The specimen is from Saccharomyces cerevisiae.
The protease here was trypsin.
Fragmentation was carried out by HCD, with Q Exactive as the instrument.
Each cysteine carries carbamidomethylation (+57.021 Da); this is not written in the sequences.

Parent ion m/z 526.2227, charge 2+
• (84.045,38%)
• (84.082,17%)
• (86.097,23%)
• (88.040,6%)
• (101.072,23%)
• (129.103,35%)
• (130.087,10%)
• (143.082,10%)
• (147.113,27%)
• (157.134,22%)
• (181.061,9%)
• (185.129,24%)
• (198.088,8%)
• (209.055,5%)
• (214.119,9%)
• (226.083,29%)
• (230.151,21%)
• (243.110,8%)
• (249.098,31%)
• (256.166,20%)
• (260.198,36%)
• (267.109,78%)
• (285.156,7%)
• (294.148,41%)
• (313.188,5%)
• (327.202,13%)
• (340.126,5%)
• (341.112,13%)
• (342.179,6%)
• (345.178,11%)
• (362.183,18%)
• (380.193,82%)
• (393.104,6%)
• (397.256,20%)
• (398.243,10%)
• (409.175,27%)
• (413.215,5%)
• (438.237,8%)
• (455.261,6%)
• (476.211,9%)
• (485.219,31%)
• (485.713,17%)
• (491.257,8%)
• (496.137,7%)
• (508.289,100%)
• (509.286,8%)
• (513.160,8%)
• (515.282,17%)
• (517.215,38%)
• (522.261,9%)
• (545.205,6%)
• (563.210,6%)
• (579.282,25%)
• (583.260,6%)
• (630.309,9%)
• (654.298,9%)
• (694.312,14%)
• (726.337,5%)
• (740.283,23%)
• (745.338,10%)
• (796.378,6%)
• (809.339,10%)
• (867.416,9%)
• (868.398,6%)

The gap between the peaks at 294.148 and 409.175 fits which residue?
The gap amounts to 115.027; the matching residue is aspartate (D) at residue mass 115.027.

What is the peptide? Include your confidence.
#1 QNDDGLDM(+15.99)K (99%)

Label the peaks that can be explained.
y1 at 147.113 | y2 at 294.148 | y3 at 409.175 | y4 at 522.261 | y5 at 579.282 | y6 at 694.312 | y7 at 809.339 | b2 at 243.110 | y1-H2O at 129.103 | y1-NH3 at 130.087 | y2-CH4SO at 230.151 | y3-CH4SO at 345.178 | y5-CH4SO at 515.282 | y6-CH4SO at 630.309 | y7-CH4SO at 745.338 | b2-NH3 at 226.083 | b3-H2O at 340.126 | b3-NH3 at 341.112 | b5-NH3 at 513.160 | b7-H2O at 740.283 | a1 at 101.072 | parent-H2O++ at 517.215 | imm Q-NH3 at 84.045 | imm K-NH3 at 84.082 | imm L/I at 86.097 | imm D at 88.040